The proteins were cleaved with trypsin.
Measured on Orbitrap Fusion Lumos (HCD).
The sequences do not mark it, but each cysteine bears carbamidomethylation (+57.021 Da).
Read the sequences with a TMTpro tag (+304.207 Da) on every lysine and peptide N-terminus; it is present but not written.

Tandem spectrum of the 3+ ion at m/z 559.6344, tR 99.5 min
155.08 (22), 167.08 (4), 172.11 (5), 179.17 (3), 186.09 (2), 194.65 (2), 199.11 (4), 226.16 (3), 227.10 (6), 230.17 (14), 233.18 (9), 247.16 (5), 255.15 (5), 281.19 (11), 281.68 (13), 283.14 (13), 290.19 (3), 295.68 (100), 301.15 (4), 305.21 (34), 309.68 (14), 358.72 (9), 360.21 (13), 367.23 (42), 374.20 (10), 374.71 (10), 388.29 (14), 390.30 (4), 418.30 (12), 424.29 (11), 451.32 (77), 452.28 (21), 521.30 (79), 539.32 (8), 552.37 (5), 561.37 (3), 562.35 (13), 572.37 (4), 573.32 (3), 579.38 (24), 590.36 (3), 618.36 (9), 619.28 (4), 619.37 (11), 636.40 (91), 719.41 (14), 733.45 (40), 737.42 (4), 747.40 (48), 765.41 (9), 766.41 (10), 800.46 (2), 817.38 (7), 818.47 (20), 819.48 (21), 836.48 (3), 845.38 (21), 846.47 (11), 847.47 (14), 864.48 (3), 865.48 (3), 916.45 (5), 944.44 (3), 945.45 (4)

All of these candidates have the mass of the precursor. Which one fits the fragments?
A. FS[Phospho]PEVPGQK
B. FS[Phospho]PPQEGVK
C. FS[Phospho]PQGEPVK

FS[Phospho]PEVPGQK (A). Matched b and y fragment ions: 11 for A, 4 for B and 4 for C.

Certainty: secure
Fragment matches:
451.32 → y(1)
226.16 → y(1)++
579.38 → y(2)
290.19 → y(2)++
636.40 → y(3)
733.45 → y(4)
367.23 → y(4)++
452.28 → b(1)
619.28 → b(2)
845.38 → b(4)
944.44 → b(5)
561.37 → y(2)-H2O
562.35 → y(2)-NH3
281.68 → y(2)-NH3++
619.37 → y(3)-NH3
358.72 → y(4)-NH3++
521.30 → b(2)-H3PO4
618.36 → b(3)-H3PO4
747.40 → b(4)-H3PO4
846.47 → b(5)-H3PO4
424.29 → a(1)
817.38 → a(4)
916.45 → a(5)
155.08 → internal PG
186.09 → internal GQ
199.11 → internal PE-CO
227.10 → internal PE
283.14 → internal PGQ
305.21 → cleaved tag